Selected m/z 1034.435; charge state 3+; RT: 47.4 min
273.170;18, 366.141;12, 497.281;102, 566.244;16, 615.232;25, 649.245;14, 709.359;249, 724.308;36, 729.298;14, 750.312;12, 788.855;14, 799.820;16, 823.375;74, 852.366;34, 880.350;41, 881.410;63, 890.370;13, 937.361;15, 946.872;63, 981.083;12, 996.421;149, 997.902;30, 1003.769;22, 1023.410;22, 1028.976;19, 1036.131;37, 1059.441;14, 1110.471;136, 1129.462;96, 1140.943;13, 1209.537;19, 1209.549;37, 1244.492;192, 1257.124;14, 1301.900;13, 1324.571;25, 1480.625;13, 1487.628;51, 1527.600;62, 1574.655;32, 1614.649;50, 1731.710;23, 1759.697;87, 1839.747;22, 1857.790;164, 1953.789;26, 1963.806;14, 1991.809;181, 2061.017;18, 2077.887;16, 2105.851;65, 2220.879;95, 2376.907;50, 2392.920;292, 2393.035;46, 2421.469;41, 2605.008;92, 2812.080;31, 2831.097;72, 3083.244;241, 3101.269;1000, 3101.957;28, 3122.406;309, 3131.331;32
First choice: NHPDLM[Oxidation]QNYDPDASYDVNDGDPDPQPR
ID confidence: 0.99
Other candidates: none
PTMs: oxidation on M6
Chemical formula: C129H185N37O51S
Calculated monoisotopic mass: 3100.2741 Da
Matched intensity: 72%
Backbone bonds with an ion: 13 of 26
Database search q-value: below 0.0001
Residues the ladder does not order: N1-M6, N8-Y9, P11-A13, G20-D21, P22-D23, P24-R27
Fragment assignments: 497.28 -> y4, 709.36 -> y6, 881.41 -> y8, 996.42 -> y9, 1110.47 -> y10, 1209.55 -> y11, 1324.57 -> y12, 1487.63 -> y13, 1574.66 -> y14, 1857.79 -> y17, 724.31 -> b6, 852.37 -> b7, 1129.46 -> b9, 1244.49 -> b10, 1527.60 -> b13, 1614.65 -> b14, 946.87 -> b16^2, 1991.81 -> b17, 2105.85 -> b18, 2220.88 -> b19, 2392.92 -> b21, 2605.01 -> b23, 1839.75 -> y17-H2O, 1059.44 -> y19-H2O^2, 1759.70 -> b15-H2O, 880.35 -> b15-H2O^2, 2812.08 -> b25-H2O, 1963.81 -> a17, 3101.27 -> p, 649.25 -> int. PDASYD

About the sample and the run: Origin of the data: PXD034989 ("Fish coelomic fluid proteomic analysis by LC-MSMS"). Digest: trypsin. Run on timsTOF Pro.